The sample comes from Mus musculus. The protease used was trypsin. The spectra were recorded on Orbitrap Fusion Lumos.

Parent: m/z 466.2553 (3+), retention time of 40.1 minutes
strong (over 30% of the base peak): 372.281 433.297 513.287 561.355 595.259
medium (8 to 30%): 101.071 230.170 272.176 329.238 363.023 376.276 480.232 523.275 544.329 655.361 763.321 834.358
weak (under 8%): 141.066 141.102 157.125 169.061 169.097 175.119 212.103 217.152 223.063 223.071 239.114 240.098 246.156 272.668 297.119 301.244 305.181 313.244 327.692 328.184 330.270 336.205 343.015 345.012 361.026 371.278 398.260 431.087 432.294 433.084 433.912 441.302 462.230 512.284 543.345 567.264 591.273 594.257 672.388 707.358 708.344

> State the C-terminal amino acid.
The residue is lysine (K).

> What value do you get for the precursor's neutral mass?
(m/z − 1.00728) × 3 = 1395.744 Da.

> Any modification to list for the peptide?
Yes. Present: a TMT 6/10/11-plex tag on the N-terminus, trioxidation on C2 and a TMT 6/10/11-plex tag on K8.

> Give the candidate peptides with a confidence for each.
[TMT6plex]-VC[Trioxidation]DLQQGK[TMT6plex] (fairly high)

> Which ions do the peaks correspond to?
101.071 imm. Q
217.152 y2^2+
230.170 whole tag
272.668 y3-NH3^2+
301.244 a1
329.238 b1
376.276 y1
433.297 y2
480.232 b2
543.345 y3-H2O
544.329 y3-NH3
561.355 y3
567.264 a3
595.259 b3
672.388 y4-NH3
708.344 b4